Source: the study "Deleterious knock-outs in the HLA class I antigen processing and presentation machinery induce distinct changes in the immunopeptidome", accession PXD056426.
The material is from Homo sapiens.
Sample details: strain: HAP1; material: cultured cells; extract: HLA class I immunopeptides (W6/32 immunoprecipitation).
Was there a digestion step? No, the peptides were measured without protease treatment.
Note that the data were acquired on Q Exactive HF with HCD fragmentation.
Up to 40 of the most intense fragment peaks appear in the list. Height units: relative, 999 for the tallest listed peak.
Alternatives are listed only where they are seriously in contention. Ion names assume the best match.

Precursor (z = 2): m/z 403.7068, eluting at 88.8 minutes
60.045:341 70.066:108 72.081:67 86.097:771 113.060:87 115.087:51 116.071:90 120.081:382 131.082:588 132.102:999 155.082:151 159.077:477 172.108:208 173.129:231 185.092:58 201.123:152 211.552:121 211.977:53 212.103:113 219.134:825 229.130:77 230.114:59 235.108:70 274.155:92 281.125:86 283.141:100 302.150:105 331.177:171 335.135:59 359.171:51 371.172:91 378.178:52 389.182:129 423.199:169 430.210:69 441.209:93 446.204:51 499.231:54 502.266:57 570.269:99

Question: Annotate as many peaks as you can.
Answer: 132.102 is y1, 219.134 is y2, 86.097 is immonium L/I, 131.082 is a2, 159.077 is b2, 120.081 is immonium F, 60.045 is a1, 423.199 is b6-18, 201.123 is y2-18, 155.082 is internal GP, 389.182 is internal PGFS, 212.103 is b3-18, 70.066 is immonium P, 302.150 is internal PGF, 283.141 is internal AGPG, 570.269 is b7-18, 441.209 is b6, 235.108 is internal FS, 230.114 is b3, 502.266 is y5-18, 359.171 is internal GPGF

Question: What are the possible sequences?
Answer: SAAGPGFSL
Probability: 0.99
Next best: none close

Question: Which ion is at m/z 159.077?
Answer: Ion b2 is the peak at m/z 159.077: the first 2 residues (SA), charge 1+.

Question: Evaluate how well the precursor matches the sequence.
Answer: The error is +2.5 ppm, given a calculated m/z of 403.7058.

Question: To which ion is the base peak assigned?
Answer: The peak at m/z 132.102 is assigned to y1, which represents the last residue (L), charge 1+.